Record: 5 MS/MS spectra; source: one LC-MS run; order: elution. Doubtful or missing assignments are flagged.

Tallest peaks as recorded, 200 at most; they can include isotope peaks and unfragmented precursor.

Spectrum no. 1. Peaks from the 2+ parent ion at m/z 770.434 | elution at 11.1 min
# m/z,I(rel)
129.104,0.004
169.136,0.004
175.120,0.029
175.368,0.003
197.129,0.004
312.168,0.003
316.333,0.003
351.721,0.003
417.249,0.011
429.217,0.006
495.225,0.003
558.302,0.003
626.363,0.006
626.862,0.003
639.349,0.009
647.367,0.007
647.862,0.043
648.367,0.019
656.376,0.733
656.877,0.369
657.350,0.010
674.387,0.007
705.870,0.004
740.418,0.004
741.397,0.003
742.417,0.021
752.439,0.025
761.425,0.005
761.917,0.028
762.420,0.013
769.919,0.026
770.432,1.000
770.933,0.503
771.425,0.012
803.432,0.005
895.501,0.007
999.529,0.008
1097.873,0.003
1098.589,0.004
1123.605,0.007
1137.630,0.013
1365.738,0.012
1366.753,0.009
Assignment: LDPVVGREKEIER
Probability: 0.85
Competing matches: none
Modified residues: none
Assigned peaks: 175.12: y1 | 197.13: internal PV | 417.25: y3 | 558.30: y9++ | 647.37: y11-H2O++ | 647.86: y11-NH3++ | 648.37: y11-NH3++ 13C | 656.38: y11++ | 656.88: y11++ 13C | 657.35: y5-NH3 | 674.39: y5 | 761.43: parent-H2O++ | 761.92: parent-NH3++ | 762.42: parent-NH3++ 13C | 770.43: parent++ | 770.93: parent++ 13C | 803.43: y6 | 999.53: y8-NH3 | 1098.59: y9-NH3 | 1123.61: b10 | 1365.74: b12 | 1366.75: b12 13C

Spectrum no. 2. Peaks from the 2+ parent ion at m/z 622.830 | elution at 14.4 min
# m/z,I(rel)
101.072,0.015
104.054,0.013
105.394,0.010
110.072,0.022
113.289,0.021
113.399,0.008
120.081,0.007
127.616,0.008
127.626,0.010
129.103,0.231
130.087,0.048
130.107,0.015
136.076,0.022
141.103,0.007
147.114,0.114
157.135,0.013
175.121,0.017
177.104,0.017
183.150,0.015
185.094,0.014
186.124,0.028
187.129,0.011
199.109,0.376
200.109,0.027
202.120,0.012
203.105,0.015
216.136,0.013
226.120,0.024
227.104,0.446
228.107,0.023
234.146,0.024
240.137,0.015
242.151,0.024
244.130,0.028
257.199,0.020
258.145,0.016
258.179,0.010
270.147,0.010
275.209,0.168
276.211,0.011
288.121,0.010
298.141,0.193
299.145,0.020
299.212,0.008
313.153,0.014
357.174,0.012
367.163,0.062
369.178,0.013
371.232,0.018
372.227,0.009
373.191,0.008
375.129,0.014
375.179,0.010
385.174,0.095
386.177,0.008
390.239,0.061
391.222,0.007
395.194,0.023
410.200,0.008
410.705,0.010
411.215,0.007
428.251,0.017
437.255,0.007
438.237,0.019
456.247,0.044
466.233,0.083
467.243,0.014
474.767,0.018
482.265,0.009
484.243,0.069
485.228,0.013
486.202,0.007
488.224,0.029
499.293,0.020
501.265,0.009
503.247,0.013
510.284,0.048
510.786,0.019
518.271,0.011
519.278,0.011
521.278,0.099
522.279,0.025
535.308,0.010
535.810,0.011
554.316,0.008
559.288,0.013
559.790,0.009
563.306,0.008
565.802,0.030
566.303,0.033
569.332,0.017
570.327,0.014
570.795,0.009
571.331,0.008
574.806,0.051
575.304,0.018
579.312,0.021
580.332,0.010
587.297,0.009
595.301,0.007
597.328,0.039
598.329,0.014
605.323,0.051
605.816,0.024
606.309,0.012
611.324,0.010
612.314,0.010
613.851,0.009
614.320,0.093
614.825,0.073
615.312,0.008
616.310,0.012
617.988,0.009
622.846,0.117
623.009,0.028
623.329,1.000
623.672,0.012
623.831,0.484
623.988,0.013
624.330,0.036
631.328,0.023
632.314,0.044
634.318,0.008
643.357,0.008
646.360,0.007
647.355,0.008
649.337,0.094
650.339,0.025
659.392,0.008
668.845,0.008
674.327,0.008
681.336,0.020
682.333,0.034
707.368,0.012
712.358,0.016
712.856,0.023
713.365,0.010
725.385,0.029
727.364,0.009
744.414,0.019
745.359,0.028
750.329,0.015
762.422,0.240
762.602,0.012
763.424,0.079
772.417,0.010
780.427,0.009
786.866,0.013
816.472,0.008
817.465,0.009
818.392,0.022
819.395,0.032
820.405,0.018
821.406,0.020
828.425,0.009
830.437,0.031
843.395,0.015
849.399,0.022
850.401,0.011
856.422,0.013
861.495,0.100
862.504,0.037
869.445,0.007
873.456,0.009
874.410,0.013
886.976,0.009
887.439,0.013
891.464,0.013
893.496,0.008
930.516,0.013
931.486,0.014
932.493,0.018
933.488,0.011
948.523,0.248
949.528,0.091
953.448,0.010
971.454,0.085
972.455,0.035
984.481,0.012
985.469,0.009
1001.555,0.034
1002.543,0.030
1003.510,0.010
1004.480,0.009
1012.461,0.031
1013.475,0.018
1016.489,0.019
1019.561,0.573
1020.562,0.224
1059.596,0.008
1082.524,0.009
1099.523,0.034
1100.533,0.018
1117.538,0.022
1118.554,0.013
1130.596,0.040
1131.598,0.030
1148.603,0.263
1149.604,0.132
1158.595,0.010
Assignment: no reliable match

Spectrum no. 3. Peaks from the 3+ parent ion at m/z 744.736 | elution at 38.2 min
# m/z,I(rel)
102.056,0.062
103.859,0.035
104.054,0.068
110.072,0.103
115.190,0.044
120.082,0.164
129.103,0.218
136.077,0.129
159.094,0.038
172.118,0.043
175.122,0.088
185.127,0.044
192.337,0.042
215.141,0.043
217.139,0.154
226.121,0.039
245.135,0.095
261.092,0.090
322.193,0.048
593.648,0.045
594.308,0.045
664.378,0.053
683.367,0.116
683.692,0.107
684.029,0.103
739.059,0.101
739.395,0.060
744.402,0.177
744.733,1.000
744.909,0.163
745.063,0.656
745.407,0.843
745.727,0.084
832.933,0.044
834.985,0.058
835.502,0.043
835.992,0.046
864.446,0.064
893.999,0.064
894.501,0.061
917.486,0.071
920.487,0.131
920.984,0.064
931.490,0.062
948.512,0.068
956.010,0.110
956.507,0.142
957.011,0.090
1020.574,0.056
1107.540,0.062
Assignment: no reliable match

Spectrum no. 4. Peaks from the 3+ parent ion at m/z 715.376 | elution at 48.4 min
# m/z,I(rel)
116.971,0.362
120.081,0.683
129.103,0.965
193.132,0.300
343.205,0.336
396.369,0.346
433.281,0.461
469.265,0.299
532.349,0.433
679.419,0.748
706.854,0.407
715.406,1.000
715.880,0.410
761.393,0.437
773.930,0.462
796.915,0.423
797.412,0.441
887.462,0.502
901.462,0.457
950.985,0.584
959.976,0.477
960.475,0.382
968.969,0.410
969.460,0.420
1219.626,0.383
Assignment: KDVAQEKEVYGEVSQHK[Acetyl]K
Probability: 0.40
Competing matches: KDVAQEK[Acetyl]EVYGEVSQHKK (0.15)
These differ only in where the modification sits.
Assigned peaks for the leading candidate: 129.10: y1-H2O | 901.46: y15++ | 950.99: y16++

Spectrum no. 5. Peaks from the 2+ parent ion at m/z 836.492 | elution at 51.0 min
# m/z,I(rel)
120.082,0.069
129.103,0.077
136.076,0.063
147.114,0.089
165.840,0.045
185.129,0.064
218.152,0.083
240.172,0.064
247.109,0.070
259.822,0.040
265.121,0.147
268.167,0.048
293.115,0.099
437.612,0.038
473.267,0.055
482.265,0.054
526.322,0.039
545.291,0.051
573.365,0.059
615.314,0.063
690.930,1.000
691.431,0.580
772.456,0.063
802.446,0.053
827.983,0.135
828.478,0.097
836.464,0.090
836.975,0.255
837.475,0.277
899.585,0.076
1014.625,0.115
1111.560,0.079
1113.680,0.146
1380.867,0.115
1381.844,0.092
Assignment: no confident match

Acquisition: Source species: Acididesulfobacillus acetoxydans. Sample conditions: strain: DSM 29876; material: cells; medium: anoxic basal medium with glycerol and yeast extract; time: mid-exponential phase; treatment: nitrate as electron acceptor (20 mM nitrate). The proteins were cleaved with trypsin. For these measurements the instrument was Orbitrap Exploris 480 and fragmentation was done by HCD.